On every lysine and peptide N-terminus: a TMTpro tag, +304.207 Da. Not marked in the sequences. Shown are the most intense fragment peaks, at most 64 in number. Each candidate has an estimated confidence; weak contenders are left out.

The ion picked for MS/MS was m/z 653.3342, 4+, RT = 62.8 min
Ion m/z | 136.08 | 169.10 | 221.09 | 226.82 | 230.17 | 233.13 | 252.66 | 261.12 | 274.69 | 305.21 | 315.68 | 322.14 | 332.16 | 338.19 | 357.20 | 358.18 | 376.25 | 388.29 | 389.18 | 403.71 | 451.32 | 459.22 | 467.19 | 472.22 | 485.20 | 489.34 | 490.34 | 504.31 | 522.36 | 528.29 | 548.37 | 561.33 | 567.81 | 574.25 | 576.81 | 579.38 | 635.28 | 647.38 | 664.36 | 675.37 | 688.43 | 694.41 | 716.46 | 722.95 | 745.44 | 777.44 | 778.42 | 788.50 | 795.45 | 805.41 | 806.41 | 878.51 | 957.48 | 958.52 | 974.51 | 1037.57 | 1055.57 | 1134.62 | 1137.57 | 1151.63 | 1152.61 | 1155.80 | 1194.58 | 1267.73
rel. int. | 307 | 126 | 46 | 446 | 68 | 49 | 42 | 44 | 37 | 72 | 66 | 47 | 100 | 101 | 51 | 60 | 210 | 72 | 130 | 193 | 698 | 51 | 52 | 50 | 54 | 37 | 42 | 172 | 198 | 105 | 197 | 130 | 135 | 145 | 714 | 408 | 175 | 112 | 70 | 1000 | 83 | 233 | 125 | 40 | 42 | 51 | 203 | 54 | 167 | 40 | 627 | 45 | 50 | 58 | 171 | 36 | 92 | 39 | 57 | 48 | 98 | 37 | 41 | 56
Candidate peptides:
1. AQGNMPAYGYTPPYTDGAK (0.99)
Mods: only the fixed ones | Error: -0.2 ppm | Explained intensity: 76% | Measured neutral mass: 2609.308 Da | Order not fixed by the main ion series: P6-A7, Y10-T11
Peak annotations: 136.08 -> immonium Y; 169.10 -> int(PA); 221.09 -> int(YG); 233.13 -> int(PY-CO); 261.12 -> int(PY); 305.21 -> whole tag; 322.14 -> int(GYT); 332.16 -> int(PAY); 358.18 -> int(PPY); 376.25 -> b1; 389.18 -> int(PAYG); 451.32 -> y1; 459.22 -> int(YTPP); 485.20 -> int(YGYT); 504.31 -> b2; 522.36 -> y2; 528.29 -> y7++; 561.33 -> b3; 567.81 -> y8-H2O++; 574.25 -> int(PPYTD); 576.81 -> y8++; 579.38 -> y3; 647.38 -> a4; 675.37 -> b4; 694.41 -> y4; 777.44 -> y5-H2O; 778.42 -> y5-NH3; 795.45 -> y5; 806.41 -> b5; 957.48 -> b7-NH3; 958.52 -> y6; 974.51 -> b7; 1037.57 -> y7-H2O; 1055.57 -> y7; 1134.62 -> y8-H2O; 1137.57 -> b8; 1152.61 -> y8; 1194.58 -> b9

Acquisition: Digestion was done with trypsin. Acquisition instrument: Orbitrap Fusion Lumos.